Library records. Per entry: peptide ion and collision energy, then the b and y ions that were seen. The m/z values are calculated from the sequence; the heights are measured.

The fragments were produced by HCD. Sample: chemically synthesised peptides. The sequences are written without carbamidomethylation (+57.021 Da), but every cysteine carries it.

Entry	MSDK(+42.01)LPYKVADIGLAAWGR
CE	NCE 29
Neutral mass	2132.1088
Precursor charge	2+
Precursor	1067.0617
m/e	height	Ion
175.119	0.04	y1+
232.140	0.07	y2+
418.220	0.04	y3+
489.257	0.04	y4+
504.212	0.51	b4+
560.294	0.08	y5+
617.296	0.28	b5+
628.859	0.07	y12++
714.349	0.03	b6+
730.399	0.19	y7+
758.917	0.29	y14++
815.459	0.10	y15++
843.484	0.46	y8+
877.412	0.02	b7+
900.512	0.19	y16++
958.025	0.03	y17++
958.510	0.22	y9+
1029.548	0.35	y10+
1104.576	0.11	b9+
1128.616	0.33	y11+
1175.613	0.03	b10+
1256.711	0.15	y12+
1290.640	0.15	b11+
1419.774	0.07	y13+
1516.827	1.00	y14+
1629.911	0.04	y15+

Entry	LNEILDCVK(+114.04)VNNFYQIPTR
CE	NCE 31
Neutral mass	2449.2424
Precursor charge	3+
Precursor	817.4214
m/e	height	Ion
175.119	0.10	y1+
228.134	0.46	b2+
276.167	0.03	y2+
357.177	0.74	b3+
373.219	1.00	y3+
470.261	0.22	b4+
486.303	0.28	y4+
583.345	0.03	b5+
614.362	0.31	y5+
698.372	0.04	b6+
747.397	0.10	y11++
777.425	0.53	y6+
876.946	0.04	y13++
924.494	0.26	y7+
934.460	0.08	y14++
982.980	0.03	b15++
991.002	0.10	y15++
1038.537	0.20	y8+
1112.065	0.03	y17++
1152.580	0.44	y9+
1251.648	0.22	y10+
1493.786	0.10	y11+
1592.854	0.03	y12+

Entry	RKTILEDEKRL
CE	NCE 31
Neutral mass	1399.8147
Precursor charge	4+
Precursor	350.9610
m/e	height	Ion
132.102	0.12	y1+
143.105	0.07	b2++
193.629	0.14	b3++
208.653	0.07	y3++
250.171	0.12	b4++
273.174	0.37	y4++
285.203	0.93	b2+
288.203	0.88	y2+
306.713	0.05	b5++
330.687	0.14	y5++
386.251	0.28	b3+
395.209	0.51	y6++
416.298	0.81	y3+
428.748	0.19	b7++
451.751	0.63	y7++
499.335	0.49	b4+
508.293	0.07	y8++
545.341	0.47	y4+
612.419	0.14	b5+
660.367	1.00	y5+
741.462	0.09	b6+
789.410	0.95	y6+
902.494	0.26	y7+

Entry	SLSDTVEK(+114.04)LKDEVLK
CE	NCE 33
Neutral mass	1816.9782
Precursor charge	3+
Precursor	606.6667
m/e	height	Ion
147.113	0.09	y1+
201.123	0.23	b2+
260.197	0.09	y2+
288.155	0.02	b3+
359.265	0.02	y3+
403.182	0.03	b4+
488.308	0.05	y4+
543.830	0.02	y8++
603.335	0.04	y5+
608.351	0.08	y9++
657.885	0.09	y10++
708.409	0.19	y11++
731.430	0.06	y6+
765.922	0.15	y12++
809.438	1.00	y13++
844.514	0.07	y7+
1086.652	0.05	y8+
1215.694	0.06	y9+
1314.763	0.01	y10+